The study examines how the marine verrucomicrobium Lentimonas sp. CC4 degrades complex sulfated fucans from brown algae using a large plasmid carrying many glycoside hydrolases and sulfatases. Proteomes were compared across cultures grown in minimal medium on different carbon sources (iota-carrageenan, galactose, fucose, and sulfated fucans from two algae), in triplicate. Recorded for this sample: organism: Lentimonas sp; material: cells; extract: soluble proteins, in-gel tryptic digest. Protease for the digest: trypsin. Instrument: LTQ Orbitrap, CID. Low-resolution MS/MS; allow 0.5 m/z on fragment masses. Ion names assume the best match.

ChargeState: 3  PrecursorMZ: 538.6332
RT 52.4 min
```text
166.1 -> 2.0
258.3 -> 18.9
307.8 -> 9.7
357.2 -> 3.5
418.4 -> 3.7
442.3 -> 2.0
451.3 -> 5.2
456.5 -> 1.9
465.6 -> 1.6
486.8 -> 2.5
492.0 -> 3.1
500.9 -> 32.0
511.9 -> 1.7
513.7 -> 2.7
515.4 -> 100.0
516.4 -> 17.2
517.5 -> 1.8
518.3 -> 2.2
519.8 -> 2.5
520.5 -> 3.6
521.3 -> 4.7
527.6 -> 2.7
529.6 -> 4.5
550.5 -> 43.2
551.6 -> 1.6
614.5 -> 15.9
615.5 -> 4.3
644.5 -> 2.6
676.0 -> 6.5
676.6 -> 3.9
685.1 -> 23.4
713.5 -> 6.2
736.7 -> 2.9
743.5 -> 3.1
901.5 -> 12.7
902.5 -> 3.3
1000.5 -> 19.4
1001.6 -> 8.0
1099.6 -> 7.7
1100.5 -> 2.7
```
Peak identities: y4+ at 418.4, y5+ +P at 515.4, y6+ +V at 614.5, y6++ at 307.8, y7+ +V at 713.5, y14++ at 736.7, b3+ +AAD at 258.3, b4+ +V at 357.2, b9+ at 901.5, b9++ at 451.3, b10+ +V at 1000.5, b10++ at 500.9, b11+ +V at 1099.6, b11++ at 550.5, b10-H2O++ at 492.0, y5+ M+1 at 516.4, y6+ M+1 at 615.5, b9+ M+1 at 902.5, b10+ M+1 at 1001.6, b11+ M+1 at 1100.5
Candidate peptides:
- AADVKDTSLVVPSGVR (near certain)
Molecular formula: C69H120N20O24 | Calculated mass: 1612.8784 Da | Backbone bonds with an ion: 7 of 15 | Neutral mass: 1612.878 Da